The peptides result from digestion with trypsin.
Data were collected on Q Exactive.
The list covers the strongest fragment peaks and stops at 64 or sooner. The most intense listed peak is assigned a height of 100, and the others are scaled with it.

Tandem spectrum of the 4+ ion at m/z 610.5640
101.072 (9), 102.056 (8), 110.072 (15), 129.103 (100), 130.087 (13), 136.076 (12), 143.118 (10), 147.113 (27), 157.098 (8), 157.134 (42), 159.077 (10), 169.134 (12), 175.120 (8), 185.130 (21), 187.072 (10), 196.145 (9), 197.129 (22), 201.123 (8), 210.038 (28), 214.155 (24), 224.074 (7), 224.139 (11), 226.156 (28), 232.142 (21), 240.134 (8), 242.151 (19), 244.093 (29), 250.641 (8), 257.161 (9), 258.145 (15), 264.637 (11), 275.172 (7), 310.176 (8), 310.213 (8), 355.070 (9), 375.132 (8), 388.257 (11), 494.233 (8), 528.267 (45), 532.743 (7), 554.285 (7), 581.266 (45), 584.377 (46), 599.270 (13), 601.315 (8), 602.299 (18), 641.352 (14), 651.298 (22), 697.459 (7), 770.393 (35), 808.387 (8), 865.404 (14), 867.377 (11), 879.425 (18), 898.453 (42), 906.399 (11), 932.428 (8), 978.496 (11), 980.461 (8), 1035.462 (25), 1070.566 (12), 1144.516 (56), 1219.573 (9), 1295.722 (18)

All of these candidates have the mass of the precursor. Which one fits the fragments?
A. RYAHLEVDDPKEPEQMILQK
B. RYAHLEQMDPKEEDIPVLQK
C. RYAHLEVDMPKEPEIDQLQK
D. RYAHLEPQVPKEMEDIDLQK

The answer is B, RYAHLEQMDPKEEDIPVLQK. Matched b and y ions: 7 for A, 13 for B, 7 for C and 7 for D.

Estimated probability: 0.99
Fragment ions:
147.113: y1+
275.172: y2+
388.257: y3+
584.377: y5+
697.459: y6+
1070.566: y9+
1295.722: y11+
528.267: b4+
264.637: b4++
641.352: b5+
770.393: b6+
898.453: b7+
1144.516: b9+
129.103: y1-H2O+
130.087: y1-NH3+
257.161: y2-H2O+
258.145: y2-NH3+
310.213: internal-IPV
375.132: internal-QMD
599.270: internal-PKEED
101.072: imm. Q
102.056: imm. E
110.072: imm. H
136.076: imm. Y